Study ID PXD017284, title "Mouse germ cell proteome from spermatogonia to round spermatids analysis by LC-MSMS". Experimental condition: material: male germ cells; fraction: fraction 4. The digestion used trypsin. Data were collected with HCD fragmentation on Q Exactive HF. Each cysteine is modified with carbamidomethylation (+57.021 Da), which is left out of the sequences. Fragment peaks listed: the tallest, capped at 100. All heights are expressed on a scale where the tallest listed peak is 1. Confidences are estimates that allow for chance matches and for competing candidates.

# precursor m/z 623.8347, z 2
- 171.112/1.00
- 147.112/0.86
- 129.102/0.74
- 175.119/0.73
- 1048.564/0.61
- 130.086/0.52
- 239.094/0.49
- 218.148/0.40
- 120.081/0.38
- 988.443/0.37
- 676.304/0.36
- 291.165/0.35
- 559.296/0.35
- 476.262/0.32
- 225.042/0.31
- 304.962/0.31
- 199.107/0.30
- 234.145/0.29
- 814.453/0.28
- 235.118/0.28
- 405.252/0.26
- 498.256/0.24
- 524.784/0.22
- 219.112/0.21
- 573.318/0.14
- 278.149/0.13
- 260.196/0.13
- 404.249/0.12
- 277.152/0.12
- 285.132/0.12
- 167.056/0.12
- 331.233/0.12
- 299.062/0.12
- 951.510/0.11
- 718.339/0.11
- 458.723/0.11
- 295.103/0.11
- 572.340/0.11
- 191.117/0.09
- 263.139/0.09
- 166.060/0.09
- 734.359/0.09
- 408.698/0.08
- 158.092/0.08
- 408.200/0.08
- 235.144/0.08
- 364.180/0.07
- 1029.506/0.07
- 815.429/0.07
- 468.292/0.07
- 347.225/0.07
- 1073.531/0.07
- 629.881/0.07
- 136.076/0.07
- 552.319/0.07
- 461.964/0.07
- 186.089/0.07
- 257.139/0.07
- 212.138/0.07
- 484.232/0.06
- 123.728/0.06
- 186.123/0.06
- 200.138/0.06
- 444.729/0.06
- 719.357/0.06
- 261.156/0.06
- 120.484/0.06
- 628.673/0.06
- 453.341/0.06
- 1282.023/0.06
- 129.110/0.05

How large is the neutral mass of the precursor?
1245.655 Da, i.e. (m/z − 1.00728) × 2.

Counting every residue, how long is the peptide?
Number of residues: 11.

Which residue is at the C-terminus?
Lysine, i.e. K.

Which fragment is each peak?
147.112 y1, 218.148 y2, 331.233 y3, 468.292 y4, 814.453 y7, 951.510 y8, 476.262 y8(2+), 1048.564 y9, 524.784 y9(2+), 573.318 y10(2+), 199.107 b2, 458.723 b8(2+), 129.102 y1-H2O, 130.086 y1-NH3, 200.138 y2-H2O, 278.149 b3-H2O, 171.112 a2, 484.232 int HFQA, 718.339 int PHFQAH, 120.081 F immonium

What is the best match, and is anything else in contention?
TPPHFQAHLAK
Certainty: 0.99

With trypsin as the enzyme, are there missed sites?
No site was missed.

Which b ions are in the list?
b2 and b8.

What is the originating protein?
Kinesin-like protein KIF15 (Kif15, Q6P9L6), residues 1144 to 1154.